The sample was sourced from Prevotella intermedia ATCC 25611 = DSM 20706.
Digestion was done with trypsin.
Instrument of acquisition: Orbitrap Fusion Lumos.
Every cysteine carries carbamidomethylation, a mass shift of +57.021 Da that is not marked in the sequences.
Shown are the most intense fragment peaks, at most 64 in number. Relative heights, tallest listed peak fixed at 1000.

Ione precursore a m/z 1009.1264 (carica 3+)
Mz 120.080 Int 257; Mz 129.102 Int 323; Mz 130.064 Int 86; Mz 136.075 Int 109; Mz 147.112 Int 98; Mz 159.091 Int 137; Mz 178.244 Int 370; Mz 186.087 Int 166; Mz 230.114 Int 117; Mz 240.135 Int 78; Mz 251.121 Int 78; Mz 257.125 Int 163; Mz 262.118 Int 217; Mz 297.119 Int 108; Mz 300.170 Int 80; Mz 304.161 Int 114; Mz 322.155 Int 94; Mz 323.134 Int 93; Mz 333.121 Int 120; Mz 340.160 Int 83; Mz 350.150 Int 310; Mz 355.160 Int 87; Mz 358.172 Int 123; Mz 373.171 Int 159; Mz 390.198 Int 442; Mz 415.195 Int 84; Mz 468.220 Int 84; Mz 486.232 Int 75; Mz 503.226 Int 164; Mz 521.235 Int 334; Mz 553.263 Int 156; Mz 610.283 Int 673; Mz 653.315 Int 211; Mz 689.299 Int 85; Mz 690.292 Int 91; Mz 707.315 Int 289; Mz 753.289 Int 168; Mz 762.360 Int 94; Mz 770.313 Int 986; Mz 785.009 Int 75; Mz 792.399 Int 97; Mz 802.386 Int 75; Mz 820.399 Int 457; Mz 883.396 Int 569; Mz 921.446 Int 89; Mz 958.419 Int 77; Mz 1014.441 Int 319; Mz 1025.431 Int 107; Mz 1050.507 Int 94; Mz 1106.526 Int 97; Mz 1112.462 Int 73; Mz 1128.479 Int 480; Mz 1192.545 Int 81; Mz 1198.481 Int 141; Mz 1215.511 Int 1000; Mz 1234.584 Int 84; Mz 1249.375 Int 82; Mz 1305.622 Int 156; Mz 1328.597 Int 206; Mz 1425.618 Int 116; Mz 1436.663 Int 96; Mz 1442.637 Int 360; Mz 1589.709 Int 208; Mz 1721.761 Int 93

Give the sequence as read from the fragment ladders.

Precursor m/z 1009.1264, charge 3+, neutral mass 3024.357 Da.

From the C-terminus, the y series, with water plus one proton (19.018) as its origin:
y1 147.112: +128.094 = K
y3 390.198: +243.086 = a gap, perhaps D + Q, or E + N, or G + W
y4 553.263: +163.065 = Y
y5 610.283: +57.020 = G
y6 770.313: +160.030 = C(+57.02)
y7 883.396: +113.083 = L/I
y8 1014.441: +131.045 = M
y9 1128.479: +114.038 = N
y10 1215.511: +87.032 = S
y11 1328.597: +113.086 = L/I
y12 1442.637: +114.040 = N
y13 1589.709: +147.072 = F
End of the y ladder to MH+: 1435.66 = unidentified residues

b ions: N-terminus first, starting mass one proton (1.007):
b? 358.172: +357.165 = unidentified residues
b? 521.235: +163.063 = Y
b? 707.315: +186.080 = W
b? 820.399: +113.084 = L/I
b? 921.446: +101.047 = T
b? 1106.526: +185.080 = a gap, perhaps A + N, or G + Q
b? 1234.584: +128.058 = Q
b? 1305.622: +71.038 = A
b? 1436.663: +131.041 = M

These singly charged ions give only part of the sequence: [357.165]YWLT[185.080]QAMFNLSNMLCGY[243.086]K. Leu and Ile weigh the same, so both are written L.

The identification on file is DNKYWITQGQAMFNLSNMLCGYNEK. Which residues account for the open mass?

357.165: DNK, 357.165 by calculation
185.080: QG, 185.080 by calculation
243.086: NE, 243.086 by calculation
Peptide mass: 3024.357 Da (calculated).

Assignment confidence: confident
Ion assignments:
- y10, 1215.51
- y6, 770.31
- y5, 610.28
- y7, 883.40
- y9, 1128.48
- b6, 820.40
- y3, 390.20
- y12, 1442.64
- b4, 521.24
- y1-H2O, 129.10
- y8, 1014.44
- internal YW, 350.15
- b5, 707.32
- imm(F), 120.08
- internal FN, 262.12
- b11^2, 653.32
- y13, 1589.71
- y11, 1328.60
- y6-NH3, 753.29
- internal QG, 186.09
- b4-H2O, 503.23
- internal GQA, 257.13
- y3-NH3, 373.17
- y4, 553.26
- b11, 1305.62
- y10-NH3, 1198.48
- imm(W), 159.09
- b3, 358.17
- internal SNM, 333.12
- internal TQ, 230.11
- y12-NH3, 1425.62
- imm(Y), 136.08
- y1, 147.11
- a6, 792.40
- b9, 1106.53
- b12, 1436.66
- internal YW-CO, 322.16
- b5-NH3, 690.29
- b7, 921.45
- b5-H2O, 689.30
- b10, 1234.58
- internal TQGQ, 415.20
- b3-H2O, 340.16
- internal WI, 300.17
- b6-H2O, 802.39